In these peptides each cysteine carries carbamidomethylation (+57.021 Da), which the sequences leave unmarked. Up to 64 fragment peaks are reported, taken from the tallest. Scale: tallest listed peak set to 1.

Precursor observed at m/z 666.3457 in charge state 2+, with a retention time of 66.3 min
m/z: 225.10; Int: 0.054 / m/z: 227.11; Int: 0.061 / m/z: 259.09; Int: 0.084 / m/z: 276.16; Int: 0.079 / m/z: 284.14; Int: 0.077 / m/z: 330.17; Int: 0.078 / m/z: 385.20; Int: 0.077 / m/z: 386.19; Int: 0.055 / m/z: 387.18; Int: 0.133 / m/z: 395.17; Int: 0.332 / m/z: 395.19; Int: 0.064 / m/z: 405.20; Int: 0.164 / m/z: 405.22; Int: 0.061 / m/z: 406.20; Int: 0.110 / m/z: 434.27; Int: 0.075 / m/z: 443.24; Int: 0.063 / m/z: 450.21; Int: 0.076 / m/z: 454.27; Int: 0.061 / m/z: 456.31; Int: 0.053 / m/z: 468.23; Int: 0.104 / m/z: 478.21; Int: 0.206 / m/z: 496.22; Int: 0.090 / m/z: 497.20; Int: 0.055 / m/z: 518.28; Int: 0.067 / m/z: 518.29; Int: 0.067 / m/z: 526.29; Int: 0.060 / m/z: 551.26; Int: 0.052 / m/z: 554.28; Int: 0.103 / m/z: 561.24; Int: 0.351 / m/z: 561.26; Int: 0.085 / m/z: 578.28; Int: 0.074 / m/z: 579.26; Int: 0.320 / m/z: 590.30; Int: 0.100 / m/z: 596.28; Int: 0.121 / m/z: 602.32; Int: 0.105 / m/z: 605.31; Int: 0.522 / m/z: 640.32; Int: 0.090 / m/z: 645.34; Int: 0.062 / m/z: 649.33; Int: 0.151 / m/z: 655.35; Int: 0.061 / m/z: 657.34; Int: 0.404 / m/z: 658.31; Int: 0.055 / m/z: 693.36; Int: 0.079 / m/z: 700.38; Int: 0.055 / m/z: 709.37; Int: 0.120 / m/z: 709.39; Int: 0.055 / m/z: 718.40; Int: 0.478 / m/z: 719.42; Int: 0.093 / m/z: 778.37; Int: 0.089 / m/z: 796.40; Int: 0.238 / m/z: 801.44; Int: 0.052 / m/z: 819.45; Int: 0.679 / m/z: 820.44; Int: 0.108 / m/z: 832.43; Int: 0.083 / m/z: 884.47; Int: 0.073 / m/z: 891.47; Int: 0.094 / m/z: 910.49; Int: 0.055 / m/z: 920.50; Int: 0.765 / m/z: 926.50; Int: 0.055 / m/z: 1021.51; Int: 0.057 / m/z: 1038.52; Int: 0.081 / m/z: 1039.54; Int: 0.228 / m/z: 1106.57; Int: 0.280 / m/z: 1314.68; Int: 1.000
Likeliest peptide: QPWTTLSIEEK [99%]
Modified residues: none
Cleavages seen: 9 of 10
Source protein: Cytochrome c oxidase polypeptide 5, mitochondrial (cox5, O74988)
Protein positions: 76-86
Observed mass: 1330.677 Da
Residues the ladder does not order: E10-K11
Peak annotations: 276.16 is y2, 405.20 is y3, 518.28 is y4, 605.31 is y5, 718.40 is y6, 819.45 is y7, 920.50 is y8, 1106.57 is y9, 602.32 is y10++, 801.44 is y7-H2O, 395.17 is b3-NH3, 496.22 is b4-NH3, 596.28 is b5-H2O, 709.37 is b6-H2O, 796.40 is b7-H2O, 1038.52 is b9-H2O, 657.34 is parent-H2O++, 259.09 is int(EE), 284.14 is int(PW), 330.17 is int(SIE)

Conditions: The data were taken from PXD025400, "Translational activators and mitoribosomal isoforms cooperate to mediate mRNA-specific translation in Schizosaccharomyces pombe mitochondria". The sample material stems from Schizosaccharomyces pombe 927. Experimental condition: material: mitochondria; extract: anti-cMyc immunoprecipitate. Peptides were generated by digestion with trypsin. The instrument was timsTOF Pro.